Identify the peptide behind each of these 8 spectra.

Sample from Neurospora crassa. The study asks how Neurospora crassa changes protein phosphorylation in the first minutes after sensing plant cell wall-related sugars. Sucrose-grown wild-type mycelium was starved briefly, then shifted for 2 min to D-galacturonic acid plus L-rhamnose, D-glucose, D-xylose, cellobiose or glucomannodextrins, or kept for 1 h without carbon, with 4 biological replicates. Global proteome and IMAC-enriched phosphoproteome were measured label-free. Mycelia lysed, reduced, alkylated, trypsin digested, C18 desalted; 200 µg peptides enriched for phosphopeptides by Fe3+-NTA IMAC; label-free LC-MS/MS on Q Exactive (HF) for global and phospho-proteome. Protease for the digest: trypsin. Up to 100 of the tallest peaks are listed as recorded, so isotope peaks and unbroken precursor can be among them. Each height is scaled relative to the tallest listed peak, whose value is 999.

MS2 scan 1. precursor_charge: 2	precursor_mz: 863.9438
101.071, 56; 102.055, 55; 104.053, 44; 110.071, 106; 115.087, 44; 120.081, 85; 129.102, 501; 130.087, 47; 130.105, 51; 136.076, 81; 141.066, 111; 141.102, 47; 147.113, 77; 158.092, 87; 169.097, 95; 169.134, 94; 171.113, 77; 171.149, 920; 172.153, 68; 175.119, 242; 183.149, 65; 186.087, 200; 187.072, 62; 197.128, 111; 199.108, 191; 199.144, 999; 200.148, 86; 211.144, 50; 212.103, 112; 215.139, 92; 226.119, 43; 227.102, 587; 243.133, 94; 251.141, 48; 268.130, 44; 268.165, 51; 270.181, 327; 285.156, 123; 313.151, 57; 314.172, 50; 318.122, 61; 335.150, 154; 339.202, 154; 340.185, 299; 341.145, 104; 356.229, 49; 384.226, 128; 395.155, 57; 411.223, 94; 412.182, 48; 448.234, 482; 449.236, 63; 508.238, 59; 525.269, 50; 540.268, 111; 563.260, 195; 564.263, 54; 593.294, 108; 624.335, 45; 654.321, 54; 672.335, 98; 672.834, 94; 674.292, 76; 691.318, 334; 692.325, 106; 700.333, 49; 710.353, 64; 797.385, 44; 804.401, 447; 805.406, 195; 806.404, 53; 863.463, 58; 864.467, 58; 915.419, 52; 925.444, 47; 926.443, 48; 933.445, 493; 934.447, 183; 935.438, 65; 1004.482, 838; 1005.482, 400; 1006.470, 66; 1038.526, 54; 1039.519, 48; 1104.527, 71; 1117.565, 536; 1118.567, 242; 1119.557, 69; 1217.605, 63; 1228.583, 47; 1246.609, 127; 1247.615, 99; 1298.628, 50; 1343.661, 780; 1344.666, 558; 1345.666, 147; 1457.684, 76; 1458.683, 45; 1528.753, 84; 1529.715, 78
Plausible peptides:
- VVANPELAEIQDIC(+57.02)R | confident
Mods: carbamidomethylation on C14; Calculated monoisotopic mass: 1725.8720 Da; Cleavages seen: 13 of 14
Annotation:
* 101.071 = imm Q
* 102.055 = imm E
* 158.092 = y(1)-NH3
* 171.113 = VA internal
* 171.149 = a(2)
* 172.153 = a(2) isotope
* 175.119 = y(1)
* 186.087 = AN internal
* 199.108 = PE-CO internal
* 199.144 = b(2)
* 200.148 = b(2) isotope
* 212.103 = NP internal
* 215.139 = EL-CO internal
* 227.102 = PE internal
* 243.133 = EL internal
* 270.181 = b(3)
* 285.156 = VAN internal
* 314.172 = ELA internal
* 318.122 = y(2)-NH3
* 335.150 = y(2)
* 340.185 = PEL internal
* 341.145 = NPE internal
* 356.229 = a(4)
* 384.226 = b(4)
* 411.223 = PELA internal
* 412.182 = ANPE internal
* 448.234 = y(3)
* 449.236 = y(3) isotope
* 540.268 = PELAE internal
* 563.260 = y(4)
* 564.263 = y(4) isotope
* 593.294 = b(6)-NH3
* 672.335 = y(11)++
* 672.834 = y(11)++ isotope
* 674.292 = y(5)-NH3
* 691.318 = y(5)
* 692.325 = y(5) isotope
* 804.401 = y(6)
* 805.406 = y(6) isotope
* 806.404 = y(6) 2nd isotope
* 933.445 = y(7)
* 934.447 = y(7) isotope
* 1004.482 = y(8)
* 1005.482 = y(8) isotope
* 1117.565 = y(9)
* 1118.567 = y(9) isotope
* 1246.609 = y(10)
* 1247.615 = y(10) isotope
* 1343.661 = y(11)
* 1344.666 = y(11) isotope
* 1345.666 = y(11) 2nd isotope
* 1528.753 = y(13)

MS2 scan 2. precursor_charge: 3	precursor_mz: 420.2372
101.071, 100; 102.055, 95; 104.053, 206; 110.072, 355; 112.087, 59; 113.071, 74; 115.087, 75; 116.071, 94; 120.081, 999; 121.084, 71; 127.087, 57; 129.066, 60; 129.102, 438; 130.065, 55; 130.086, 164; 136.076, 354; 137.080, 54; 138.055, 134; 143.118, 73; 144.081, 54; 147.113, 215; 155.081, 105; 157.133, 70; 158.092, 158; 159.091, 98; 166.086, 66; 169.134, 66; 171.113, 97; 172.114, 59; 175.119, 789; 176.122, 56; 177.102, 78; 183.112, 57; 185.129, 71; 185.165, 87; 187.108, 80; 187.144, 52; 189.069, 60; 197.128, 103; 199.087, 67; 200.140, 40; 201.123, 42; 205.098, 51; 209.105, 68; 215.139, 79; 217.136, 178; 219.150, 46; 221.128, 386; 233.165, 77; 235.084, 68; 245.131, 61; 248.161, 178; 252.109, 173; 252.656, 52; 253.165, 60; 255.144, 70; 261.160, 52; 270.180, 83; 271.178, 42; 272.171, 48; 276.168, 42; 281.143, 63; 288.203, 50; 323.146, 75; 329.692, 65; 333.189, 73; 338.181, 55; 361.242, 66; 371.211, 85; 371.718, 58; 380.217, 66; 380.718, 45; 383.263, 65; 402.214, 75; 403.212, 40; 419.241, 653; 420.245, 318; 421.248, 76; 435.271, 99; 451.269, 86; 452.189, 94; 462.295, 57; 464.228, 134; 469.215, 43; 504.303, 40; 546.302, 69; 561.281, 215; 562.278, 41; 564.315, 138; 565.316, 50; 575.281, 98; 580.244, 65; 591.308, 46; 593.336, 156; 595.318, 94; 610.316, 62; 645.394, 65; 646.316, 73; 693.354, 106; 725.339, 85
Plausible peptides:
- VAVVLMAGGQGTR | fairly confident
Mods: none; Calculated monoisotopic mass: 1257.6863 Da; Cleavages seen: 7 of 12
Annotation:
* 101.071 = imm Q
* 104.053 = imm M
* 112.087 = imm R-NH3
* 143.118 = a(2)
* 158.092 = y(1)-NH3
* 171.113 = b(2)
* 175.119 = y(1)
* 176.122 = y(1) isotope
* 270.180 = b(3)
* 276.168 = y(2)
* 333.189 = y(3)
* 575.281 = y(6)
* 646.316 = y(7)

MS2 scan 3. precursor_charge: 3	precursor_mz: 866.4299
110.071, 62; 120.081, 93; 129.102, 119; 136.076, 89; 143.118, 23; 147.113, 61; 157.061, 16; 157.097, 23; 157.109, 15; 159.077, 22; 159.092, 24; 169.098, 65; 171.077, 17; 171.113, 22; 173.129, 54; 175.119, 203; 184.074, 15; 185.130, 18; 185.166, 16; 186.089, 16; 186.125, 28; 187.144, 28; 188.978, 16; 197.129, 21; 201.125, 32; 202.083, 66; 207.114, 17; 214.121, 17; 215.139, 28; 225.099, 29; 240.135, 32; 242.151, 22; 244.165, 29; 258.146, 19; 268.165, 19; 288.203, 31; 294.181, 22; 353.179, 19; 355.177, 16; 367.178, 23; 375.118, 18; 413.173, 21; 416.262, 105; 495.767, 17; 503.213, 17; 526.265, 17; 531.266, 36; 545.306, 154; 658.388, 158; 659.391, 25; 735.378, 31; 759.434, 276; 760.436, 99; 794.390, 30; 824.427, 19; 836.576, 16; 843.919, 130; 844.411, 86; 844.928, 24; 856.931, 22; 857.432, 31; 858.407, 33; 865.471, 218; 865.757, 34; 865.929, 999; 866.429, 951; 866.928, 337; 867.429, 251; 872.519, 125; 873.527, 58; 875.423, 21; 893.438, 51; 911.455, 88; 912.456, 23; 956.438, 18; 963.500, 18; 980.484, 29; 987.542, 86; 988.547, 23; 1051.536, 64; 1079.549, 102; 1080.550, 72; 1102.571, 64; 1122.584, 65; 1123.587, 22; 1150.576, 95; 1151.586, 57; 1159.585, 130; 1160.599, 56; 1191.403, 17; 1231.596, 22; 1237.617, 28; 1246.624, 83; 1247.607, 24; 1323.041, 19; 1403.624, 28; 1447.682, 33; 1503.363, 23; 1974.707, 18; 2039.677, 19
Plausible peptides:
- VGTSPRPESPAASNSGDDLTIEQLR | confident
Mods: none; Calculated monoisotopic mass: 2596.2729 Da; Cleavages seen: 18 of 24
Annotation:
* 129.102 = a(2)
* 157.097 = b(2)
* 157.109 = y(1)-H2O
* 159.077 = GT internal
* 169.098 = PA internal
* 175.119 = y(1)
* 187.144 = LT-CO internal
* 197.129 = LT-H2O internal
* 202.083 = SN internal
* 215.139 = LT internal
* 240.135 = b(3)-H2O
* 242.151 = QL internal
* 258.146 = b(3)
* 288.203 = y(2)
* 416.262 = y(3)
* 531.266 = b(11)-H2O++
* 545.306 = y(4)
* 658.388 = y(5)
* 659.391 = y(5) isotope
* 759.434 = y(6)
* 760.436 = y(6) isotope
* 824.427 = b(8)
* 843.919 = y(16)++
* 866.429 = parent+++
* 872.519 = y(7)
* 873.527 = y(7) isotope
* 893.438 = b(9)-H2O
* 911.455 = b(9)
* 912.456 = b(9) isotope
* 987.542 = y(8)
* 988.547 = y(8) isotope
* 1079.549 = b(11)
* 1080.550 = b(11) isotope
* 1102.571 = y(9)
* 1122.584 = a(12)
* 1123.587 = a(12) isotope
* 1150.576 = b(12)
* 1151.586 = b(12) isotope
* 1159.585 = y(10)
* 1237.617 = b(13)
* 1246.624 = y(11)

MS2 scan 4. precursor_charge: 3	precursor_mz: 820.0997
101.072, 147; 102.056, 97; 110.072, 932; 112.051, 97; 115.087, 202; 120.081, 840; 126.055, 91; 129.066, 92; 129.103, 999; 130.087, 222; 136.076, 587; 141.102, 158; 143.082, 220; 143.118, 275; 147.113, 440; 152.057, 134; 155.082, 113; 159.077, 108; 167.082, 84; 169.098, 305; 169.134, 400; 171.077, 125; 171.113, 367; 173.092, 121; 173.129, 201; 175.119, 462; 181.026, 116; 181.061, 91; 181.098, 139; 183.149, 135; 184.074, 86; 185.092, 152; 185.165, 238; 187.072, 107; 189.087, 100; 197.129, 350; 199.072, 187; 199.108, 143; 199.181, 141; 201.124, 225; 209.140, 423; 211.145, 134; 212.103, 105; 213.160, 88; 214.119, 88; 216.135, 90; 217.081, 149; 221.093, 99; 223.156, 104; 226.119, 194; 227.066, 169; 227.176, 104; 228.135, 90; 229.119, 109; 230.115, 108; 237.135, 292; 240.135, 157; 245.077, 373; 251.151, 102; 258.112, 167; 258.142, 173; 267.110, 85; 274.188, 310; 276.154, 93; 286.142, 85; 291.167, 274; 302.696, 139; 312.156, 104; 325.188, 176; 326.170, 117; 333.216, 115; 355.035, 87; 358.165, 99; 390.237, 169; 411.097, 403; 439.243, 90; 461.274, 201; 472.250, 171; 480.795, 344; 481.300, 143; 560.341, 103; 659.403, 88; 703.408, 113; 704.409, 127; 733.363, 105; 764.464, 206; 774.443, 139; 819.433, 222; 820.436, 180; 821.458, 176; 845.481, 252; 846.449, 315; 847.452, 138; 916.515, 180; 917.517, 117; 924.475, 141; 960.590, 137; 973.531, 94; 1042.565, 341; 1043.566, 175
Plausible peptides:
- YPFPLDLPVVAASDGAGEVVAVGSK | confident
Mods: none; Calculated monoisotopic mass: 2457.2791 Da; Cleavages seen: 12 of 24
Annotation:
* 102.056 = imm E
* 120.081 = imm F
* 129.103 = y(1)-H2O
* 130.087 = y(1)-NH3
* 136.076 = imm Y
* 147.113 = y(1)
* 212.103 = AAS-H2O internal
* 216.135 = y(2)-H2O
* 228.135 = AVG internal
* 230.115 = AAS internal
* 258.112 = AGE internal
* 286.142 = GEV internal
* 291.167 = y(3)
* 326.170 = PLD internal
* 390.237 = y(4)
* 461.274 = y(5)
* 560.341 = y(6)
* 659.403 = y(7)
* 733.363 = b(6)
* 845.481 = y(9)
* 846.449 = b(7)
* 847.452 = b(7) isotope
* 916.515 = y(10)
* 917.517 = y(10) isotope
* 973.531 = y(11)
* 1042.565 = b(9)
* 1043.566 = b(9) isotope

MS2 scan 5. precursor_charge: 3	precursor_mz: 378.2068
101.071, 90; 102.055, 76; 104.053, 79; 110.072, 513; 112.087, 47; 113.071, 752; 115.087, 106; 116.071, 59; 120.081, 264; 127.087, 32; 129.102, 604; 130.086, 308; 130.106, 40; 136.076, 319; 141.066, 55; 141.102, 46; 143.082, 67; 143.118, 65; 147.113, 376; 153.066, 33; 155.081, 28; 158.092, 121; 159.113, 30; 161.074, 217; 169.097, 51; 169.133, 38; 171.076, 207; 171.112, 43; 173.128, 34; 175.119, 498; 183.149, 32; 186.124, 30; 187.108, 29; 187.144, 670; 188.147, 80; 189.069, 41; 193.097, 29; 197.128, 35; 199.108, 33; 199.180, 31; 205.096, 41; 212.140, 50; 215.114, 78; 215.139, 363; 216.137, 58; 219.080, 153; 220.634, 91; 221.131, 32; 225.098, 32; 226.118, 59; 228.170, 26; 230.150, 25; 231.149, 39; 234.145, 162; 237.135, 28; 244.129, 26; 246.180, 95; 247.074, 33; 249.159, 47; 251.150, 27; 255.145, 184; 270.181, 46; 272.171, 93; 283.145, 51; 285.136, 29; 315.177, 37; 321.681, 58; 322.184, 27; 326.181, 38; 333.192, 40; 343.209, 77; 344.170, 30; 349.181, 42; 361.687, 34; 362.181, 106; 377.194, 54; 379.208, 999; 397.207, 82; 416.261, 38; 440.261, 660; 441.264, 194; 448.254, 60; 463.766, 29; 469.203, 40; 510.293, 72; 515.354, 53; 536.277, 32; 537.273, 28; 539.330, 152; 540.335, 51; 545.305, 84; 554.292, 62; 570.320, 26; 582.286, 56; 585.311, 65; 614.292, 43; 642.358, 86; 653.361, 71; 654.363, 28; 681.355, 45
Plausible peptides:
- GMEGDKGLVVK | fairly confident
Mods: none; Calculated monoisotopic mass: 1131.5958 Da; Cleavages seen: 5 of 10
Annotation:
* 102.055 = imm E
* 104.053 = imm M
* 129.102 = y(1)-H2O
* 130.086 = y(1)-NH3
* 130.106 = y(1)-H2O isotope
* 147.113 = y(1)
* 161.074 = a(2)
* 173.128 = y(3)++
* 189.069 = b(2)
* 228.170 = y(2)-H2O
* 246.180 = y(2)
* 463.766 = y(9)-H2O++
* 515.354 = y(5)

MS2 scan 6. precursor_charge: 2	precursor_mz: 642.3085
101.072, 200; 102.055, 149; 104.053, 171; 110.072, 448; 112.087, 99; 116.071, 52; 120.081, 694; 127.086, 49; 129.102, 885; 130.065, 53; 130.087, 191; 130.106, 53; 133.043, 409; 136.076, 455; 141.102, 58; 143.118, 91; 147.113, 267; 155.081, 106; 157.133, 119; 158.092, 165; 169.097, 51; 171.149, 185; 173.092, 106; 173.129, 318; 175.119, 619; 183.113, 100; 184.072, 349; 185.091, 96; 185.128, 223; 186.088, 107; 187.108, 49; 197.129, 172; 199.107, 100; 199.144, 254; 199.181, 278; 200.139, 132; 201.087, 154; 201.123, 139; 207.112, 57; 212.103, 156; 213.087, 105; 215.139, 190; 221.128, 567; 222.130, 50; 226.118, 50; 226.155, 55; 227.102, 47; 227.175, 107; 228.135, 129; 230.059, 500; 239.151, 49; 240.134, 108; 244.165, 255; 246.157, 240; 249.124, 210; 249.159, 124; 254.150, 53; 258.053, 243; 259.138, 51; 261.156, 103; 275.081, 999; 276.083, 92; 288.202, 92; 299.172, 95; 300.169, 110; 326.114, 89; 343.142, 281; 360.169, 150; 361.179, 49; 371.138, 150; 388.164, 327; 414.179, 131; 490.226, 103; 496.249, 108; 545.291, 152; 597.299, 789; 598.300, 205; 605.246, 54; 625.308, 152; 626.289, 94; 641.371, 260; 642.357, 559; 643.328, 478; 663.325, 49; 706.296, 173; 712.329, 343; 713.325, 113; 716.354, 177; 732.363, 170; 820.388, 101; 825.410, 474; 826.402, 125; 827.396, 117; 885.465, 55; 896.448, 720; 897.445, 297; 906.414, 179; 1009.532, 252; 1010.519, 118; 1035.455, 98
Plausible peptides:
- C(+57.02)NIALDTGYTR | confident
Mods: carbamidomethylation on C1; Calculated monoisotopic mass: 1282.5976 Da; Cleavages seen: 7 of 10
Annotation:
* 112.087 = imm R-NH3
* 133.043 = a(1)
* 136.076 = imm Y
* 158.092 = y(1)-NH3
* 175.119 = y(1)
* 258.053 = b(2)-NH3
* 259.138 = y(2)-NH3
* 275.081 = b(2)
* 276.083 = b(2) isotope
* 299.172 = NIA internal
* 360.169 = a(3)
* 371.138 = b(3)-NH3
* 388.164 = b(3)
* 496.249 = y(4)
* 597.299 = y(5)
* 598.300 = y(5) isotope
* 712.329 = y(6)
* 825.410 = y(7)
* 896.448 = y(8)
* 897.445 = y(8) isotope
* 1009.532 = y(9)

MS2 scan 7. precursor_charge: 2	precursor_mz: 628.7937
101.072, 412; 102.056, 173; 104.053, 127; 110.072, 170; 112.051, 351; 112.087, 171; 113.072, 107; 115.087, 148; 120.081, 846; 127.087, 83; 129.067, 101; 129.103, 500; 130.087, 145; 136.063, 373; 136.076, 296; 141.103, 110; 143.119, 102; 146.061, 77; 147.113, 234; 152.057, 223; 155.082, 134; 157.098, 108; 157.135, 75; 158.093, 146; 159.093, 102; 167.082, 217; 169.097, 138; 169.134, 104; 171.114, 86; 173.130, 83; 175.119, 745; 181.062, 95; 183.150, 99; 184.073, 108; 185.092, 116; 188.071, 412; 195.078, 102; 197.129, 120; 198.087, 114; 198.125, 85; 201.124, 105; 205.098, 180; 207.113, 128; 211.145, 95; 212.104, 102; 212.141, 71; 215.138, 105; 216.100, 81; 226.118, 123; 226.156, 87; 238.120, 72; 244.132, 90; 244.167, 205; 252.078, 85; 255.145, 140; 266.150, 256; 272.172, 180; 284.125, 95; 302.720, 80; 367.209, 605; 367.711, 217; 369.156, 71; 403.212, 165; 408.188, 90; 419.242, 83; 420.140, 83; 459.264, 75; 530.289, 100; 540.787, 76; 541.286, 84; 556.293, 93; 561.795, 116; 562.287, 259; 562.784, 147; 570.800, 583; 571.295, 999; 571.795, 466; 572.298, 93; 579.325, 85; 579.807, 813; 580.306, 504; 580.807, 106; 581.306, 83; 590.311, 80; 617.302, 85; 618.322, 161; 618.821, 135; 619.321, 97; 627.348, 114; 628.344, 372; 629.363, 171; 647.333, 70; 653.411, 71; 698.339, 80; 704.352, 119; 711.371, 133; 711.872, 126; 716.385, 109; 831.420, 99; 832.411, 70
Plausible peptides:
- QS(+79.97)LDSARFPR | fairly confident
Mods: phosphorylation on S2; Calculated monoisotopic mass: 1255.5711 Da; Cleavages seen: 4 of 9
Annotation:
* 101.072 = a(1)
* 112.087 = imm R-NH3
* 120.081 = imm F
* 158.093 = y(1)-NH3
* 175.119 = y(1)
* 198.087 = b(2)-H3PO4
* 255.145 = y(2)-NH3
* 272.172 = y(2)
* 367.209 = y(6)++
* 367.711 = y(6)++ isotope
* 419.242 = y(3)
* 579.807 = parent-H3PO4++
* 580.306 = parent-H3PO4++ isotope
* 580.807 = parent-H3PO4++ 2nd isotope
* 581.306 = parent-H3PO4++ 3rd isotope
* 716.385 = y(6)-NH3

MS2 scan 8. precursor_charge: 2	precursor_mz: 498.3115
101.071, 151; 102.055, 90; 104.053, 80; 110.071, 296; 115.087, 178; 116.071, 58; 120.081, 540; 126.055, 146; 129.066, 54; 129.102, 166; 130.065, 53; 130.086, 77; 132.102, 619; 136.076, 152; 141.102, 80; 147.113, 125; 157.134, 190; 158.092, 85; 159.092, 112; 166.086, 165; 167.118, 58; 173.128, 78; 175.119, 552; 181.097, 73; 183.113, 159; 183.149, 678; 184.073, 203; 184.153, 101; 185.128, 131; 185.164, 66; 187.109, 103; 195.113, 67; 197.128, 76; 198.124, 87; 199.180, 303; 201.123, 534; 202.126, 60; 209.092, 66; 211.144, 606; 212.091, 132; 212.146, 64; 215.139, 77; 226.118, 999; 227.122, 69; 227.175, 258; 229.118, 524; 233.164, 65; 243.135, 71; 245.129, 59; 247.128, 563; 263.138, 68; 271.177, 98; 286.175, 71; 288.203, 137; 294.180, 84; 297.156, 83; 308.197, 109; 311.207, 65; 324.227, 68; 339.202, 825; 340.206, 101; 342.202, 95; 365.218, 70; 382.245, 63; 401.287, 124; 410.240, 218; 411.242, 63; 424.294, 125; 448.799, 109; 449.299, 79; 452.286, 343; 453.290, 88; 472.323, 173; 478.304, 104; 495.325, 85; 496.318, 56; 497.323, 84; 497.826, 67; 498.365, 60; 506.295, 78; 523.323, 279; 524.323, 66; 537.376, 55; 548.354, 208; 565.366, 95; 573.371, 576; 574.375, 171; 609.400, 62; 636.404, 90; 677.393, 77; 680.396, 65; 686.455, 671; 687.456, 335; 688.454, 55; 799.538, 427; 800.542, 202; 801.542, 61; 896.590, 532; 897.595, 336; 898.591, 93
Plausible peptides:
- IAPQLLLDL | confident
Mods: none; Calculated monoisotopic mass: 994.6063 Da; Cleavages seen: 6 of 8
Annotation:
* 101.071 = imm Q
* 132.102 = y(1)
* 157.134 = a(2)
* 167.118 = b(2)-H2O
* 185.128 = b(2)
* 229.118 = y(2)-H2O
* 247.128 = y(2)
* 342.202 = y(3)-H2O
* 382.245 = a(4)
* 410.240 = b(4)
* 411.242 = b(4) isotope
* 495.325 = a(5)
* 506.295 = b(5)-NH3
* 523.323 = b(5)
* 524.323 = b(5) isotope
* 636.404 = b(6)